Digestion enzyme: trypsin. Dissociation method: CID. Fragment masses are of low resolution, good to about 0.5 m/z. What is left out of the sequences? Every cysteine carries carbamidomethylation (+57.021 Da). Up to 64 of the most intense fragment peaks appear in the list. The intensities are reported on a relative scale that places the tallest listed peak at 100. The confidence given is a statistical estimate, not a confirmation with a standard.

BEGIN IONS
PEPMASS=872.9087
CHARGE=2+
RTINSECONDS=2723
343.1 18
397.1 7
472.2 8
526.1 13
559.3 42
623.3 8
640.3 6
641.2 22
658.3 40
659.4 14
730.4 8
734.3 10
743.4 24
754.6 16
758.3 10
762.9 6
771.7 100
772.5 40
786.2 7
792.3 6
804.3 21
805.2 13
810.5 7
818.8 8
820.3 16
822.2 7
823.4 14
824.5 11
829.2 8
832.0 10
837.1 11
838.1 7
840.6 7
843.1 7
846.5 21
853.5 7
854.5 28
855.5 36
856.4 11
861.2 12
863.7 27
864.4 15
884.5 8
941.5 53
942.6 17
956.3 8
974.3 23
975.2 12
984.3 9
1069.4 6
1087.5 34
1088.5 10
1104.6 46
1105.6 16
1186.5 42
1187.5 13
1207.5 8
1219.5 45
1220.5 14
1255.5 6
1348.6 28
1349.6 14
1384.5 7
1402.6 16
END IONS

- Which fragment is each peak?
  y3 343.1, y4 472.2, y5 559.3, y6 658.3, y8 884.5, y9 941.5, y10 1104.6, y11 1219.5, y12 1348.6, y13++ 743.4, y14++ 771.7, b4 397.1, b5 526.1, b6 641.2, b7 804.3, b8 861.2, b9 974.3, b10 1087.5, b11 1186.5, b13 1402.6, y6-H2O 640.3, y14-H2O++ 762.9, b6-H2O 623.3, b7-H2O 786.2, b9-H2O 956.3, b10-H2O 1069.4, b12-H2O 1255.5, b13-H2O 1384.5, y6 isotope 659.4, b7 isotope 805.2, y9 isotope 942.6, b9 isotope 975.2, b10 isotope 1088.5, y10 isotope 1105.6, b11 isotope 1187.5, y11 isotope 1220.5, y12 isotope 1349.6

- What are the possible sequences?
  SDGHEDYGLLVSEPAR
Reliability: 0.99

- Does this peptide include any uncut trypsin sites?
  Missed cleavages: none.

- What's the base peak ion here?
  The ion at m/z 771.7 is y14++, corresponding to the last 14 residues (GHEDYGLLVSEPAR), charge 2+.

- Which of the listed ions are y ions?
  y3, y4, y5, y6, y8, y9, y10, y11, y12, y13 and y14.

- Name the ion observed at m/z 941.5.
  The peak at m/z 941.5 is assigned to y9, which represents the last 9 residues (GLLVSEPAR), charge 1+.